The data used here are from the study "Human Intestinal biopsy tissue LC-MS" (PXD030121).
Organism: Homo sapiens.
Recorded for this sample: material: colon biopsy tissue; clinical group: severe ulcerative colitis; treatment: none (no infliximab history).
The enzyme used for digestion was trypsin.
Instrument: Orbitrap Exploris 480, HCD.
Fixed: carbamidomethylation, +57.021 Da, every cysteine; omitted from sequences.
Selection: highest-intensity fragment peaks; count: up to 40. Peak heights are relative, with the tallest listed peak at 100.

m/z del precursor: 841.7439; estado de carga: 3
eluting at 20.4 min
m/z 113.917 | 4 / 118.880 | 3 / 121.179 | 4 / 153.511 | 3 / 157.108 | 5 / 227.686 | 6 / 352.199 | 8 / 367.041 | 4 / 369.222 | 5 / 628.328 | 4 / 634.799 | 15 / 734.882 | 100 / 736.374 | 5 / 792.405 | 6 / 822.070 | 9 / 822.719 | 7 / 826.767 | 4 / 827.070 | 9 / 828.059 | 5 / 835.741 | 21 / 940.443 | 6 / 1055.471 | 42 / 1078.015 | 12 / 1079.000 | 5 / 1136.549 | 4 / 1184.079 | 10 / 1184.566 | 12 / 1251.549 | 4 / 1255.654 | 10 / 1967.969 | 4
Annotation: 369.222 (y3), 1255.654 (y12), 628.328 (y12²⁺), 734.882 (y14²⁺), 792.405 (y15²⁺), 1967.969 (y19), 1184.079 (y24²⁺), 940.443 (b10), 1055.471 (b11), 634.799 (b13²⁺), 1078.015 (b22²⁺), 157.108 (y1-H2O), 352.199 (y3-NH3), 1251.549 (b13-NH3), 835.741 (prec-H2O³⁺)
Assignment: RPSGTGTGPEDGRPSLGSPYGQPPR
ID confidence: fairly high
Formula: C106H167N35O37
Intensity explained: 75%
Bond coverage: 6 of 24
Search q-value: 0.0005
From protein: PDZ and LIM domain protein 4 (PDLIM4, P50479)
Protein positions: 118-142
Organism: Homo sapiens
Observed mass: 2522.210 Da
Order not shown by the fragments: P2-G6, T7-E10, G12-R13, P14-Q22, P23-R25